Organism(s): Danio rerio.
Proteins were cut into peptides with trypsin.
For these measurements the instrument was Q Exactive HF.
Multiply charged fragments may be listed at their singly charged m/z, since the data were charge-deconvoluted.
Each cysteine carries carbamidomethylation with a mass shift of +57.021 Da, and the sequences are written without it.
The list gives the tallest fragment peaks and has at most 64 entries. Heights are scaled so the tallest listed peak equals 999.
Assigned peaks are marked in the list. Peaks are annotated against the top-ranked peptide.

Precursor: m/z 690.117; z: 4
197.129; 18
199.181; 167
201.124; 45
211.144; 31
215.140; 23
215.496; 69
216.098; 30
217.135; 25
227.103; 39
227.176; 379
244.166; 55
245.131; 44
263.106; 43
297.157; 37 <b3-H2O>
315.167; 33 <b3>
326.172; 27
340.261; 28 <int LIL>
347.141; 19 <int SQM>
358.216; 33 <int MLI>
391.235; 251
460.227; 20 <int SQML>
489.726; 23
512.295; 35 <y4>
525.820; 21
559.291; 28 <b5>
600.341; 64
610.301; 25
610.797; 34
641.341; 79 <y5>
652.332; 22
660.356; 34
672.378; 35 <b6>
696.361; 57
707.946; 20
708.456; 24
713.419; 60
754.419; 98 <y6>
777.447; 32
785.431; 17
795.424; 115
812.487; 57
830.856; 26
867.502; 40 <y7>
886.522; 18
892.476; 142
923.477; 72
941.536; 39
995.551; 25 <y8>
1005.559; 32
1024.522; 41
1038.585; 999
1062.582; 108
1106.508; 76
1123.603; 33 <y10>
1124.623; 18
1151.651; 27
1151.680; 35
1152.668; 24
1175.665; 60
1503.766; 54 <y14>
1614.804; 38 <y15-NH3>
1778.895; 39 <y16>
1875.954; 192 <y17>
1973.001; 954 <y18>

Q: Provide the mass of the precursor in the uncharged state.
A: Result 2756.439 Da; calc: (m/z − 1.00728) × 4.

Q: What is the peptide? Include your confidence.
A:
1. VSQMLILPPFQGEGHGAQLLETVHR (confidence 0.99)

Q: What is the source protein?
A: Histone acetyltransferase type B catalytic subunit (hat1, Q66HU5), residues 227 to 251.

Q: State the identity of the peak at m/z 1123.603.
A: The peak at m/z 1123.603 is the ion y10, which here means the last 10 residues (GAQLLETVHR), charge 1+.

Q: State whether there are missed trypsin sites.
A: None present.